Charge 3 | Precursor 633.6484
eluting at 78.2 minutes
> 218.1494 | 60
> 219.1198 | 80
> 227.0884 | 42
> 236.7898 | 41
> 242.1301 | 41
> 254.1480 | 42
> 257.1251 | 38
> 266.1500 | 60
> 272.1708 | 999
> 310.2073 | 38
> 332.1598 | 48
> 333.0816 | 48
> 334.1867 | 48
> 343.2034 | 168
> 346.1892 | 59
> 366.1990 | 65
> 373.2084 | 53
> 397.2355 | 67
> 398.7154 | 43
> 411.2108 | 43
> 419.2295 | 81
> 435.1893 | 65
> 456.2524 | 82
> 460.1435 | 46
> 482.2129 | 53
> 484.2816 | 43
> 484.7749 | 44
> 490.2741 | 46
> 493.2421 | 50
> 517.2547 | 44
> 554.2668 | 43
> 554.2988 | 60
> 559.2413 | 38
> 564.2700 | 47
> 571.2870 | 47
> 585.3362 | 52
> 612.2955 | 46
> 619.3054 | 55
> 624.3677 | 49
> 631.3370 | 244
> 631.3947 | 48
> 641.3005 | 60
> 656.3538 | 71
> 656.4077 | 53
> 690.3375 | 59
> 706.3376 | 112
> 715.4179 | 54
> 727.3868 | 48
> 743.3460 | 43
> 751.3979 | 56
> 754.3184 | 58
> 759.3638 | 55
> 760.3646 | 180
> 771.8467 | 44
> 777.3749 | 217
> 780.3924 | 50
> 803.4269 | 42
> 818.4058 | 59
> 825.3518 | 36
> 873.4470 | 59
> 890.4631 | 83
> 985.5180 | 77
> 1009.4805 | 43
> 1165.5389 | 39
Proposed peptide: ATVFATDAILAALM[Oxidation]C[Trioxidation]APR
Confidence: 85%
Mods: oxidation on M14 and trioxidation on C15; Monoisotopic mass: 1897.9278 Da; Bond coverage: 9 of 17; Observed mass: 1897.923 Da; Order not shown by the fragments: A1-F4, T6-D7, L10-A11, L13-C15, P17-R18
What each peak is: y2 272.1708, y3 343.2034, y6 754.3184, y7 825.3518, y9 1009.4805, b4 419.2295, b5 490.2741, b7 706.3376, b8 777.3749, b9 890.4631, b3-H2O 254.1480, b8-H2O 759.3638, b10-H2O 985.5180, int. ALM[Oxidation] 332.1598, int. FATD 435.1893

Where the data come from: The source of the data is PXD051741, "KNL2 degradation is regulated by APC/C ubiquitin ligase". The sample material stems from Arabidopsis thaliana. Conditions of this sample: extract: IgG bead affinity purification, in-gel tryptic digest. The protease here was trypsin. MS used: maXis.